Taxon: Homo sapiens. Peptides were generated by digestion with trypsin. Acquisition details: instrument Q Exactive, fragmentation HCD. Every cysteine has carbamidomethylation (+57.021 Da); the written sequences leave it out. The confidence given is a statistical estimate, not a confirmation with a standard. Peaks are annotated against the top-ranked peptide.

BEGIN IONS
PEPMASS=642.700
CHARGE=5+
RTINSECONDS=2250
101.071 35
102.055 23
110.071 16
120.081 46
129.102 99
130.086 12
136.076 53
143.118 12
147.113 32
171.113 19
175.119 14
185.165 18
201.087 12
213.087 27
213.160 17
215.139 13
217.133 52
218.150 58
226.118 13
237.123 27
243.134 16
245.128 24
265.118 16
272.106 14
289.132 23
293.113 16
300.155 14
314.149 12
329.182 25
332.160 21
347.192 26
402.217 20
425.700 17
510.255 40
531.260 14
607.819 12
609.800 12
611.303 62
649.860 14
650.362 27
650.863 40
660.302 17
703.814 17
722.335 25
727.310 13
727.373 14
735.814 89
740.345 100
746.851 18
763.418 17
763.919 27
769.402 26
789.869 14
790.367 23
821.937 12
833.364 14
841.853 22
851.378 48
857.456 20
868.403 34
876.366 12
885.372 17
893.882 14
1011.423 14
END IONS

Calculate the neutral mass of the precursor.
The neutral mass is 3208.464 Da, from (m/z − 1.00728) × 5.

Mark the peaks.
740.35	y6
129.10	y1-H2O
735.81	b12^2+
611.30	y5
218.15	y2
136.08	Y immonium
217.13	internal-PF-CO
851.38	y7-NH3
120.08	F immonium
510.26	y4
101.07	Q immonium
868.40	y7
147.11	y1
237.12	internal-TY-CO
213.09	internal-DP
347.19	y3
722.34	y6-H2O
329.18	y3-H2O
245.13	internal-PF
102.06	E immonium
289.13	b2
841.85	b14^2+
332.16	internal-PFS
402.22	b3
425.70	y7-H2O^2+
885.37	b15^2+
660.30	b5
265.12	internal-TY
243.13	internal-LE
293.11	internal-YE
272.11	b2-NH3
1011.42	b8
531.26	b4
215.14	internal-LE-CO
130.09	y1-NH3
314.15	internal-PFS-H2O
201.09	internal-EA
876.37	b15-H2O^2+

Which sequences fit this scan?
CKLEEM(+15.99)GFKDTDPDSKPFSLQETYEAK
Reliability: 0.99

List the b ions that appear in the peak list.
b2, b3, b4, b5, b8, b12, b14 and b15.